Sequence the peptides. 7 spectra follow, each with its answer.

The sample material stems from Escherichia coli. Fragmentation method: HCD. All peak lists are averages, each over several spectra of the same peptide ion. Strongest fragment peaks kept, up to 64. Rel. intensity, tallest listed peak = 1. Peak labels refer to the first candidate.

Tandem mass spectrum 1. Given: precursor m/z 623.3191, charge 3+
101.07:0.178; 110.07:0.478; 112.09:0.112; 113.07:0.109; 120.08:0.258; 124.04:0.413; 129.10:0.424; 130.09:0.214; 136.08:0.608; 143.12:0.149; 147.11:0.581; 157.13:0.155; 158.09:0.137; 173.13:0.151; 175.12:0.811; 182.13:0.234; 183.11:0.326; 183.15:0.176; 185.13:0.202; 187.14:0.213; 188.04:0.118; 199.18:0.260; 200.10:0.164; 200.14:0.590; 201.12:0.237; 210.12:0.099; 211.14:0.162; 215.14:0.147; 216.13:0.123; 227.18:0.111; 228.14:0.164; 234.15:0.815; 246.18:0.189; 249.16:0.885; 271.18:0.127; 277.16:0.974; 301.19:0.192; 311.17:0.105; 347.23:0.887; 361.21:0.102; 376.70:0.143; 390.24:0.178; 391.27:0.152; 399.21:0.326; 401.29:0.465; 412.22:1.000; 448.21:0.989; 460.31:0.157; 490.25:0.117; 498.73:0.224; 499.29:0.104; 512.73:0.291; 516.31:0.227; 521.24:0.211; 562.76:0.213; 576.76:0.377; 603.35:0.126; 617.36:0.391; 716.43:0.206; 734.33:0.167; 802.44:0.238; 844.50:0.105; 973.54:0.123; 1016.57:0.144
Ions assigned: 175.12 (y1 +R), 401.29 (y3 +IL), 516.31 (y4 +D), 617.36 (y5 +T), 716.43 (y6 +V), 844.50 (y7 +Q), 973.54 (y8 +E), 227.18 (b2 +LI), 448.21 (b8 2+), 512.73 (b9 2+ +E), 576.76 (b10 2+ +Q), 734.33 (b13 2+ +VTD), 158.09 (y1-NH3), 271.18 (y2-NH3), 499.29 (y4-NH3), 199.18 (a2), 101.07 (immonium Q), 110.07 (immonium H), 112.09 (immonium R-NH3)
Call: LIGHHIADEQVTDILR, carrying a potassium ion in place of a proton (+37.956 Da) at an undetermined site
Estimated confidence: 0.99
Taxon: Escherichia coli

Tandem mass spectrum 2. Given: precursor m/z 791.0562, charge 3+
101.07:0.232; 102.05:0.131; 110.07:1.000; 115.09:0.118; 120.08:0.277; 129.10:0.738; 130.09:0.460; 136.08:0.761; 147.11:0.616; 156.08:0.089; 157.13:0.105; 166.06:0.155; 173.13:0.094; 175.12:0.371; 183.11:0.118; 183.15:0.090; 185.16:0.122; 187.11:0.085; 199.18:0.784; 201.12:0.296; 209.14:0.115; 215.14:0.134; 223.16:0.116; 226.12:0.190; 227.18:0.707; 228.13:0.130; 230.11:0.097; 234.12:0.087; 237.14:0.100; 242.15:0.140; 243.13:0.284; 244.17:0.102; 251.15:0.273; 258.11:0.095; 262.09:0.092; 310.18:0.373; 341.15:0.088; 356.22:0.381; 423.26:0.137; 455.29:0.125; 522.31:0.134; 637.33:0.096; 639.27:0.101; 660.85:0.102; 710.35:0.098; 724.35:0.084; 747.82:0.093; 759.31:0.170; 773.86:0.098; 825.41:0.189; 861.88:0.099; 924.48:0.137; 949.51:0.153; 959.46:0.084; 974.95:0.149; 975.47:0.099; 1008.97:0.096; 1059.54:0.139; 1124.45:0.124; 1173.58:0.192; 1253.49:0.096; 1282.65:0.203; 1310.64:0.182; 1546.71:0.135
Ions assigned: 147.11 (y1 +K), 310.18 (y2 +Y), 423.26 (y3 +L), 825.41 (y7), 924.48 (y8 +V), 227.18 (b2 +IL), 356.22 (b3 +E), 455.29 (b4 +V), 1059.54 (b9), 1173.58 (b10 +N), 1310.64 (b11 +H), 724.35 (b12 2+ +H), 974.95 (b17 2+), 129.10 (y1-H2O), 130.09 (y1-NH3), 199.18 (a2), 1282.65 (a11), 187.11 (internal VS), 209.14 (internal HV-CO), 215.14 (internal LE-CO), 230.11 (internal QE-CO), 237.14 (internal HV), 242.15 (internal LQ), 243.13 (internal LE), 258.11 (internal QE), 101.07 (immonium Q), 102.05 (immonium E), 110.07 (immonium H), 136.08 (immonium Y)
Call: ILEVLQEPDNHHVSAEDLYK + a sodium ion in place of a proton (+21.982 Da) (site open)
Estimated confidence: 0.99
Taxon: Escherichia coli

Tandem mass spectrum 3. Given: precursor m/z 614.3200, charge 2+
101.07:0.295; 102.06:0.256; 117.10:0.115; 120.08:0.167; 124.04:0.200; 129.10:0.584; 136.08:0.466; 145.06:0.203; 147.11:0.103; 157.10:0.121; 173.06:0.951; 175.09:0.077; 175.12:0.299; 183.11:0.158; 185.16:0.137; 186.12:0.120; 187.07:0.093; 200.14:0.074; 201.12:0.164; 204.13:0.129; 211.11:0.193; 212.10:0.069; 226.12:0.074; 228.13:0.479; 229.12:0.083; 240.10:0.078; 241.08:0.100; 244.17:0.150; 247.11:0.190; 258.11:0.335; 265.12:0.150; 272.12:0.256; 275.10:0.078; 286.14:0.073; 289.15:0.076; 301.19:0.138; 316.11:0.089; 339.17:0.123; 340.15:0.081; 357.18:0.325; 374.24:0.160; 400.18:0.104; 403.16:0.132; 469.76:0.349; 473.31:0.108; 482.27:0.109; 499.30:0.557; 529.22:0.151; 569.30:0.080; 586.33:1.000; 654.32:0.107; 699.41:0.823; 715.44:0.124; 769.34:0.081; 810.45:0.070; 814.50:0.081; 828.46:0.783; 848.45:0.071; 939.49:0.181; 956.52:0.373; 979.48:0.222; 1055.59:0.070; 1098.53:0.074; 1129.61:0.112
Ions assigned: 175.12 (y1 +R), 499.30 (y4 +PNL), 586.33 (y5 +S), 699.41 (y6 +I), 828.46 (y7 +E), 956.52 (y8 +Q), 173.06 (b1 +(carb)-E), 272.12 (b2 +V), 400.18 (b3 +Q), 529.22 (b4 +E), 482.27 (y4-NH3), 569.30 (y5-NH3), 810.45 (y7-H2O), 939.49 (y8-NH3), 469.76 (y8-H2O 2+), 145.06 (a1), 183.11 (internal IS-H2O), 200.14 (internal VQ-CO), 201.12 (internal IS), 212.10 (internal PN), 228.13 (internal VQ), 240.10 (internal QE-H2O), 258.11 (internal QE), 339.17 (internal VQE-H2O), 357.18 (internal VQE), 101.07 (immonium Q), 102.06 (immonium E)
Call: (carb)-EVQEISPNLR
Estimated confidence: 0.99
Taxon: Escherichia coli

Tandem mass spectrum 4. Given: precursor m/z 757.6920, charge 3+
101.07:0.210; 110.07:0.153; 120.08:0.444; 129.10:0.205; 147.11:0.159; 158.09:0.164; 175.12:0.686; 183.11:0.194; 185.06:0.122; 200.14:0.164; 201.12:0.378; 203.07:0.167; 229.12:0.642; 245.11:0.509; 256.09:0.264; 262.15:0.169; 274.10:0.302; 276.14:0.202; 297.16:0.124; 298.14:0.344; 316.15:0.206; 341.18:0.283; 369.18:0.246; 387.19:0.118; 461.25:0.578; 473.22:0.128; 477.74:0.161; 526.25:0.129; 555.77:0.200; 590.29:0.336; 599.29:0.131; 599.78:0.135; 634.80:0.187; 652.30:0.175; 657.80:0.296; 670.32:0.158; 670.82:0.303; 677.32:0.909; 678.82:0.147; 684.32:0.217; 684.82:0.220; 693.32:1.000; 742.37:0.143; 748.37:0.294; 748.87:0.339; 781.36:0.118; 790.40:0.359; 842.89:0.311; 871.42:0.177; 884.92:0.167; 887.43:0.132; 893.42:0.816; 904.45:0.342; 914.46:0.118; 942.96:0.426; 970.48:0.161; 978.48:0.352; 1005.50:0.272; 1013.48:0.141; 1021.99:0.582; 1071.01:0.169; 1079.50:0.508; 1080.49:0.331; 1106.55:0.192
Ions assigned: 175.12 (y1 +R), 262.15 (y2 +S), 461.25 (y4 +AQ), 942.96 (y17 2+), 978.48 (y18 2+ +A), 1021.99 (y19 2+ +S), 1079.50 (y20 2+ +D), 229.12 (b2 +LD), 316.15 (b3 +S), 387.19 (b4 +A), 158.09 (y1-NH3), 1013.48 (y19-NH3 2+), 1071.01 (y20-NH3 2+), 298.14 (b3-H2O), 369.18 (b4-H2O), 201.12 (a2), 256.09 (internal DSA-H2O), 274.10 (internal DSA), 101.07 (immonium Q)
Call: LDSAIANLNNTTTNLSEAQSR + a potassium ion in place of a proton (+37.956 Da) (site open)
Estimated confidence: 0.90

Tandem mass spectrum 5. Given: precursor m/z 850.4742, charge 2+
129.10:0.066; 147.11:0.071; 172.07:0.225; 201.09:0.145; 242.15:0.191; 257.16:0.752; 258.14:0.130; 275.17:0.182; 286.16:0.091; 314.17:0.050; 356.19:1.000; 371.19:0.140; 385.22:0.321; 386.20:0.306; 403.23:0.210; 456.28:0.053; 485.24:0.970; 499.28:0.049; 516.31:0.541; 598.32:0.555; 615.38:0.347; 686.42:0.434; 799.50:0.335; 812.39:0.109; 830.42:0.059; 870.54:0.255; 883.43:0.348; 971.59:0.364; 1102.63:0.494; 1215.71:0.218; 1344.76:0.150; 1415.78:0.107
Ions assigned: 147.11 (y1 +K), 275.17 (y2 +Q), 403.23 (y3 +Q), 516.31 (y4 +L), 615.38 (y5 +V), 686.42 (y6 +A), 799.50 (y7 +L), 870.54 (y8 +A), 971.59 (y9 +T), 1102.63 (y10 +M), 1215.71 (y11 +I), 1344.76 (y12 +E), 1415.78 (y13 +A), 172.07 (b2 +(carb)-AG), 356.19 (b4 +IA), 485.24 (b5 +E), 598.32 (b6 +I), 830.42 (b8 +MT), 129.10 (y1-H2O), 258.14 (y2-NH3), 385.22 (y3-H2O), 386.20 (y3-NH3), 499.28 (y4-NH3), 812.39 (b8-H2O), 883.43 (b9-H2O), 257.16 (a3), 201.09 (internal AE), 242.15 (internal LQ), 314.17 (internal IAE), 371.19 (internal GIAE)
Call: (carb)-AGIAEIMTALAVLQQK
Estimated confidence: 0.99
Taxon: Escherichia coli

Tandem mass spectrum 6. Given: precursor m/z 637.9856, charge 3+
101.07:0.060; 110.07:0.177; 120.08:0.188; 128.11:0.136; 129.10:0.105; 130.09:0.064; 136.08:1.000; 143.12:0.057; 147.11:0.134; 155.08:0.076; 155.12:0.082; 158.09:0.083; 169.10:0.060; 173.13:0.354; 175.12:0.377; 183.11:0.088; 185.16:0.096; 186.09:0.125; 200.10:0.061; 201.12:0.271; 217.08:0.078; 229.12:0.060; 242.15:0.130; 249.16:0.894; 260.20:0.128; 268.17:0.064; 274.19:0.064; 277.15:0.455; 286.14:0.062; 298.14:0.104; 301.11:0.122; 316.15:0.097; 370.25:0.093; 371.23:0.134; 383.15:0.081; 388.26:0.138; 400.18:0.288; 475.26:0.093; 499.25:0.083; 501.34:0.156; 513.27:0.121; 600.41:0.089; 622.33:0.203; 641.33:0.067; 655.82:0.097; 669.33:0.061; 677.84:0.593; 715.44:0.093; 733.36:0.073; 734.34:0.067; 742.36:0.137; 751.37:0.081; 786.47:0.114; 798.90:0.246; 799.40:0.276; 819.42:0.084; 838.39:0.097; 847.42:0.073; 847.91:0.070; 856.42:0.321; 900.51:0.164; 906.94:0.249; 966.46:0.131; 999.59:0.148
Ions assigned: 175.12 (y1 +R), 274.19 (y2 +V), 475.26 (y4 +SN), 622.33 (y5 +F), 677.84 (y13 2+), 742.36 (y14 2+ +E), 798.90 (y15 2+ +I), 856.42 (y16 2+ +D), 906.94 (y17 2+ +T), 201.12 (b2 +VT), 316.15 (b3 +D), 158.09 (y1-NH3), 669.33 (y13-NH3 2+), 733.36 (y14-H2O 2+), 847.42 (y16-H2O 2+), 847.91 (y16-NH3 2+), 183.11 (b2-H2O), 298.14 (b3-H2O), 173.13 (a2), 268.17 (internal PGL), 120.08 (immonium F), 799.40 (y15 2+ iso1)
Call: VTDIEPGLVGGTEFSNVR with a sodium ion in place of a proton (+21.982 Da) (unlocalised)
Estimated confidence: 0.99
Taxon: Escherichia coli

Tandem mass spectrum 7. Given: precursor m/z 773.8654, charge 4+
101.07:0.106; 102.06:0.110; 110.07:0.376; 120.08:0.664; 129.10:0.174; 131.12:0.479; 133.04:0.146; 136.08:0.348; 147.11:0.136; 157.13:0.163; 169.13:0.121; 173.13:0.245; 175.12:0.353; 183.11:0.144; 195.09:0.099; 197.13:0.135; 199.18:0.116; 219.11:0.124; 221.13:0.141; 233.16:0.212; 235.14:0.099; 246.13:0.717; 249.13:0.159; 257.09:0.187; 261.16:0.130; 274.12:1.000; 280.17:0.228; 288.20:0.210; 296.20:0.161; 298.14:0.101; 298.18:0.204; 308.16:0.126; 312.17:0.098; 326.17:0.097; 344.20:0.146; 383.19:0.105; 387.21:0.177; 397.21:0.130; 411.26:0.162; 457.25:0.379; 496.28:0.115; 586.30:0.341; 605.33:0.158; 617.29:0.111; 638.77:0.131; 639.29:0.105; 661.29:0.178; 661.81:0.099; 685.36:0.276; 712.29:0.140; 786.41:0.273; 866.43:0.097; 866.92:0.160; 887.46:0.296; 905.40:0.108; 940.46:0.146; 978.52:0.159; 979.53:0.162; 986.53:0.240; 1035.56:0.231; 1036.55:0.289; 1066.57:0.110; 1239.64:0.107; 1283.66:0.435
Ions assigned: 175.12 (y1 +R), 457.25 (y5), 586.30 (y6 +E), 685.36 (y7 +V), 786.41 (y8 +T), 887.46 (y9 +T), 986.53 (y10 +V), 1283.66 (y13 +PAE), 274.12 (b2 +IC(cam)), 387.21 (b3 +L), 905.40 (b16 2+), 312.17 (y3-NH3), 246.13 (a2), 195.09 (internal GH), 221.13 (internal FT-CO), 233.16 (internal LF-CO), 249.13 (internal FT), 261.16 (internal LF), 298.14 (internal PAE), 397.21 (internal PAEV), 101.07 (immonium Q), 102.06 (immonium E), 110.07 (immonium H), 120.08 (immonium F), 133.04 (immonium C(cam))
Call: IC(cam)LFTVSDDGHLVAQDPAEVTTVEGAGPR plus a potassium ion in place of a proton (+37.956 Da), site not determined
Estimated confidence: 0.90
Taxon: Escherichia coli